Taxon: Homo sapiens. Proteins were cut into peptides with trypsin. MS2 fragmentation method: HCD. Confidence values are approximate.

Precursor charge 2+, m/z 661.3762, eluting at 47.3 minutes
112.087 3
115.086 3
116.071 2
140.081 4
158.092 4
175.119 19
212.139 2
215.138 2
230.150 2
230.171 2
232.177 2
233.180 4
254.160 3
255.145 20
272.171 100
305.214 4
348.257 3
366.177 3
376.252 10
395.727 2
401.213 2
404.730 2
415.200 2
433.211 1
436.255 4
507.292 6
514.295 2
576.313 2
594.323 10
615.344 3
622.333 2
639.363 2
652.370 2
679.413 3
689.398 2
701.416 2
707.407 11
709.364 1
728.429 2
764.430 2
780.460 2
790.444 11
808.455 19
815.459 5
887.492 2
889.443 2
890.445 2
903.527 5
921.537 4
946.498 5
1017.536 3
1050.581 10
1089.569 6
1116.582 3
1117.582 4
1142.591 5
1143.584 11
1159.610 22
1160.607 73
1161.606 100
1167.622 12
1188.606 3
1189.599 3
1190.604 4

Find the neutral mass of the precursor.
Neutral mass: 1320.738 Da; formula: (m/z − 1.00728) × 2.

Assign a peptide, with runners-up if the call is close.
* (+304.21)-AMSLTIEPR	0.99

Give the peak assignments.
112.087 imm. R-17; 158.092 y1-17; 175.119 y1; 215.138 internal-LT; 254.160 y2-18; 255.145 y2-17; 272.171 y2; 305.214 whole tag; 348.257 a1; 376.252 b1; 401.213 y3; 433.211 internal-MSLT; 507.292 b2; 514.295 y4; 576.313 b3-18; 594.323 b3; 615.344 y5; 652.370 precursor-18(2+); 679.413 a4; 689.398 b4-18; 707.407 b4; 728.429 y6; 780.460 a5; 790.444 b5-18; 808.455 b5; 815.459 y7; 903.527 b6-18; 921.537 b6; 946.498 y8; 1050.581 b7

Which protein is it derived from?
CUB domain-containing protein 1 (CDCP1, Q9H5V8), residues 354 to 362.

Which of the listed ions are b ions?
b1, b2, b3, b4, b5, b6 and b7.

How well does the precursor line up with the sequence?
Referenced to the computed m/z of 661.3771, the error is -1.3 ppm.

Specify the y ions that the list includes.
y1, y2, y3, y4, y5, y6, y7 and y8.